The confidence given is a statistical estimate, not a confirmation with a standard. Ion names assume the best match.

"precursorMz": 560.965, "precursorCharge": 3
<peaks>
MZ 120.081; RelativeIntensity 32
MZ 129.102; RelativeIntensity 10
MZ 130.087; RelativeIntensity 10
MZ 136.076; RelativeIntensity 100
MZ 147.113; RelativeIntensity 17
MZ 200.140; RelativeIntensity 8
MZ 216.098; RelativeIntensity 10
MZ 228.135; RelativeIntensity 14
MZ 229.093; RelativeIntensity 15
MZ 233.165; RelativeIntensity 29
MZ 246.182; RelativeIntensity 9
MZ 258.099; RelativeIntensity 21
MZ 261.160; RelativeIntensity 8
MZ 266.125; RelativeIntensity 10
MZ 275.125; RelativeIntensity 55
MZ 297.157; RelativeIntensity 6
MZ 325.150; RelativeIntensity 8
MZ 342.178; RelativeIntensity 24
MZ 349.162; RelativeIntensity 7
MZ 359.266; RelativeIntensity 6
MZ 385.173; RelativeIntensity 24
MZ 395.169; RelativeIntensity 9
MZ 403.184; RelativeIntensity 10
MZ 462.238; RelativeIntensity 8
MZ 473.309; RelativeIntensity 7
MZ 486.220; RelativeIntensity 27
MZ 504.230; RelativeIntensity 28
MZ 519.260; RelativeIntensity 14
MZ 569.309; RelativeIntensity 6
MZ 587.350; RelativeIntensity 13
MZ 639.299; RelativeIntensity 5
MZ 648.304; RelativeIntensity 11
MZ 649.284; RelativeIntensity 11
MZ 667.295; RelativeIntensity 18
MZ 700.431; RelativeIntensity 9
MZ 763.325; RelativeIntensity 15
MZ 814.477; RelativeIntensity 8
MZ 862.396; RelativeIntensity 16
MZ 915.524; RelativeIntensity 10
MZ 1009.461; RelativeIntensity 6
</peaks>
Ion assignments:
mz,ion
147.113,y1 +K
246.182,y2 +V
359.266,y3 +L
473.309,y4 +N
587.350,y5 +N
700.431,y6 +L
814.477,y7 +N
915.524,y8 +T
275.125,b2 +HH
403.184,b3 +Q
504.230,b4 +T
667.295,b5 +Y
129.102,y1-H2O
130.087,y1-NH3
385.173,b3-H2O
486.220,b4-H2O
649.284,b5-H2O
325.150,b5-H2O++
639.299,a5
200.140,int. NL-CO
216.098,int. TN
228.135,int. NL
229.093,int. NN
266.125,int. HQ
342.178,int. NLN
136.076,imm Y
Top hit: HHQTYVTNLNNLVK (confidence 0.99)
Modified residues: none; Formula: C74H117N23O22; Backbone bonds with an ion: 12 of 13; Source protein: Superoxide dismutase (sodB, B4EWM7); Organism: Proteus mirabilis; Observed mass: 1679.873 Da

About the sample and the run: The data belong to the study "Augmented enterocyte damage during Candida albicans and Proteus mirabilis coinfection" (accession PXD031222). Organisms in this study: Candida albicans and Proteus mirabilis HI4320. Sample conditions: strain: HI4320; medium: KBM cell culture medium; treatment: none (unconditioned medium); time: 5 h. Protease: trypsin. Analysis was carried out on Q Exactive HF.